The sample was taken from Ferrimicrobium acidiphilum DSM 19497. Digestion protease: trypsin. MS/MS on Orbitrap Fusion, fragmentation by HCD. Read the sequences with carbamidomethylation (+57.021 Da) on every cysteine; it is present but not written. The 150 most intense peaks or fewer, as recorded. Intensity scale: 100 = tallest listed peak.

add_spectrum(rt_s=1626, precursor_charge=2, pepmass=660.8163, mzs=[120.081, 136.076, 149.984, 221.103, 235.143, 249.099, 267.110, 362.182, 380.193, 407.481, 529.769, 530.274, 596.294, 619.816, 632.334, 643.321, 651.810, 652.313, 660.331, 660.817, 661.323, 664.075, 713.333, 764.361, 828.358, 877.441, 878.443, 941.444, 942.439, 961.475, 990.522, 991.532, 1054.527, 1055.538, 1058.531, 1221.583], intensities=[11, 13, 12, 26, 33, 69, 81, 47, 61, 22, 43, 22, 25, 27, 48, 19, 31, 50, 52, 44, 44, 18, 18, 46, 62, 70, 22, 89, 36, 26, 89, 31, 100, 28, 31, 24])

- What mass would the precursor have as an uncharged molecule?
  Multiplying (m/z − 1.00728) by 2 gives a neutral mass of 1319.618 Da.

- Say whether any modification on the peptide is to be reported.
  Yes. To be listed: oxidation on M6.

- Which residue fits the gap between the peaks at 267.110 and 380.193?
  Here the gap is 113.083, a match for leucine or isoleucine (L/I) with its residue mass of 113.084.

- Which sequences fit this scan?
  EHLIDM[Oxidation]DYLR
Match confidence: 99%

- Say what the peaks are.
  y5+ 713.33 | y6+ 828.36 | y7+ 941.44 | y8+ 1054.53 | y9++ 596.29 | b2+ 267.11 | b3+ 380.19 | y6-CH4SO+ 764.36 | y7-CH4SO+ 877.44 | y8-CH4SO+ 990.52 | b2-H2O+ 249.10 | b3-H2O+ 362.18 | p-H2O++ 651.81 | p-NH3++ 652.31 | p++ 660.82 | imm. Y 136.08 | p++ M+1 661.32 | y7-CH4SO+ M+1 878.44 | y8-CH4SO+ M+1 991.53 | y8+ M+1 1055.54

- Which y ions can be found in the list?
  y5, y6, y7, y8 and y9.

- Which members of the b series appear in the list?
  b2 and b3.